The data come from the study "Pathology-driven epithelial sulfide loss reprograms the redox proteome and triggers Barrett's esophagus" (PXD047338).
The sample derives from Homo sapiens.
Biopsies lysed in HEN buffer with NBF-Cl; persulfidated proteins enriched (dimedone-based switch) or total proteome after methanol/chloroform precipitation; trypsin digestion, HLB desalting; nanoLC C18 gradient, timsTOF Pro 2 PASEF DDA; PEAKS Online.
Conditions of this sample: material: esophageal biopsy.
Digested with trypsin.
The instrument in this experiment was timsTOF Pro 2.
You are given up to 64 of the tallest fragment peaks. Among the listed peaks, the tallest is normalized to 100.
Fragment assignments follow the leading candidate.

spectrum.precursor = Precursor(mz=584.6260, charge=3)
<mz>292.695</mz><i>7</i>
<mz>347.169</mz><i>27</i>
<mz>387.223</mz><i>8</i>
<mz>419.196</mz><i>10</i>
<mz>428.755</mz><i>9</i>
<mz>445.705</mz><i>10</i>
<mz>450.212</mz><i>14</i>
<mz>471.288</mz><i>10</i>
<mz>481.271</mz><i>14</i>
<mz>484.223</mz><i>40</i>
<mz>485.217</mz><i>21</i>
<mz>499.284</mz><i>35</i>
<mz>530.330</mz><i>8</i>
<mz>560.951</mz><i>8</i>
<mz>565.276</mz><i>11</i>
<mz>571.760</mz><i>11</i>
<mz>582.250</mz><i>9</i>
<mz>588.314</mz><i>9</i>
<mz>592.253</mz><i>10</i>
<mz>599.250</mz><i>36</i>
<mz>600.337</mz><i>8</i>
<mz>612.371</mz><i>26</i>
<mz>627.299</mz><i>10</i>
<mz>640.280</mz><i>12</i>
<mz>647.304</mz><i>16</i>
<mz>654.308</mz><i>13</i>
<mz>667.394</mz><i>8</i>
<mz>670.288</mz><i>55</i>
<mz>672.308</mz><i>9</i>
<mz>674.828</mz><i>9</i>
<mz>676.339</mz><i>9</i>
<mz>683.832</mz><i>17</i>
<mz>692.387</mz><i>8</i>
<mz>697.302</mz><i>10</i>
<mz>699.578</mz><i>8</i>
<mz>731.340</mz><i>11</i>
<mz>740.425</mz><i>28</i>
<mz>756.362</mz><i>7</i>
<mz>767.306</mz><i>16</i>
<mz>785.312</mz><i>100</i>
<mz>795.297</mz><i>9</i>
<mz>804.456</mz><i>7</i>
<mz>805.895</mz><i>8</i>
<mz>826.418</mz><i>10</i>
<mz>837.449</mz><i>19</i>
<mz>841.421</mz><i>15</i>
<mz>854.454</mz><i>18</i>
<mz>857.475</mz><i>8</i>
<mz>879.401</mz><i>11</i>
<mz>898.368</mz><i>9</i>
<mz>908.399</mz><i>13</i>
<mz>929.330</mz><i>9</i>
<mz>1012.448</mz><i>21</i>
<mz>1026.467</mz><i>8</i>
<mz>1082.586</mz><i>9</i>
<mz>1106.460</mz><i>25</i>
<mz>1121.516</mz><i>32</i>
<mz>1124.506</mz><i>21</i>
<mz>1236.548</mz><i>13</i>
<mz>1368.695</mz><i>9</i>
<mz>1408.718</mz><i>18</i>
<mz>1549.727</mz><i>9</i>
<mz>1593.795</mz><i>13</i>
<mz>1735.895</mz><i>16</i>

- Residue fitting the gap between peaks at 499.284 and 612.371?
  Peak-to-peak difference 113.087; matches leucine or isoleucine (L/I), residue mass 113.084.

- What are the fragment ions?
  y3 at 347.17 | y4 at 484.22 | y5 at 599.25 | y6 at 670.29 | y7 at 785.31 | y9 at 1012.45 | y11(2+) at 627.30 | y12(2+) at 683.83 | b5 at 499.28 | b6 at 612.37 | b7 at 740.43 | b10 at 1082.59 | y7-H2O at 767.31 | y11-NH3 at 1236.55 | y12-H2O(2+) at 674.83 | b5-H2O at 481.27 | b8-NH3 at 837.45 | a5 at 471.29

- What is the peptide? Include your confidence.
  AADKLIQNLDAN(+0.98)HDGR, probability 0.99

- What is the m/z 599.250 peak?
  The signal at m/z 599.250 corresponds to y5, namely the last 5 residues (NHDGR), charge 1+.

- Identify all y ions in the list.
  y3, y4, y5, y6, y7, y9, y11 and y12.